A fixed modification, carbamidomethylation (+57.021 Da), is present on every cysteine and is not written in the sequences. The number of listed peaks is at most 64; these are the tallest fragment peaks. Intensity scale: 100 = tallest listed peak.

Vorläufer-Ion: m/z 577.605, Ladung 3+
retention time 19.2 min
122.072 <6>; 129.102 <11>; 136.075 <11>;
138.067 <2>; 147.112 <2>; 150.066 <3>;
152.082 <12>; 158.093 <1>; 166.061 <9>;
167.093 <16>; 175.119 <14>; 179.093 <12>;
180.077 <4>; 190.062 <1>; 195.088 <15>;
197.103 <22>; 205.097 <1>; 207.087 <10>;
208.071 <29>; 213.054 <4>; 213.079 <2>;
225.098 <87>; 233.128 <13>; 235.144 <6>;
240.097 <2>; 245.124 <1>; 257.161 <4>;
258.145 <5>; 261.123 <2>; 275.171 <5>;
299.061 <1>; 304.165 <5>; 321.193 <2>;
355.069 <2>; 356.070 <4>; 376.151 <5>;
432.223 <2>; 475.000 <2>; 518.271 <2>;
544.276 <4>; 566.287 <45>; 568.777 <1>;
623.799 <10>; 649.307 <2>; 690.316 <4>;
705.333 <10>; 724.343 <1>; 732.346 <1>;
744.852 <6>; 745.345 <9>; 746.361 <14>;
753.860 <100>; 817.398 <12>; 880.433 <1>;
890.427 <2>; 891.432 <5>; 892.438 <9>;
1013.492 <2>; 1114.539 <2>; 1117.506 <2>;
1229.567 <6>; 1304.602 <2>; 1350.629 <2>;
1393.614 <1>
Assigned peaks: 753.860 y13++; 225.098 b2; 566.287 y10++; 197.103 a2; 175.119 y1; 746.361 y6; 233.128 int(PY-CO); 817.398 y7; 136.075 immonium Y; 705.333 y12++; 623.799 y11++; 207.087 b2-H2O; 745.345 y13-NH3++; 744.852 y13-H2O++; 1229.567 y11-NH3; 376.151 int(PYD); 690.316 int(PYDTGR); 1013.492 y9-NH3; 1114.539 y10-NH3; 518.271 y4; 261.123 int(PY); 649.307 y5; 158.093 y1-NH3; 245.124 y2-NH3
Sequence: SHPYDTGRAPMQQSR, high
Chemical formula: C71H111N25O24S
Theoretical neutral mass: 1729.7955 Da
Intensity explained: 66%
Source protein: K Homology domain-containing protein (DPMN_083149, A0A9D4BAU4)
Location: 461-475
Precursor neutral mass: 1729.793 Da
Residues whose order the peaks leave open: S1-H2, T6-R8, Q12-S14

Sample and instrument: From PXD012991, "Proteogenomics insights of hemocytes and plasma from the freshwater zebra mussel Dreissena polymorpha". Sample species: Dreissena polymorpha. The protease used was trypsin. The experiment used Q Exactive as its mass spectrometer.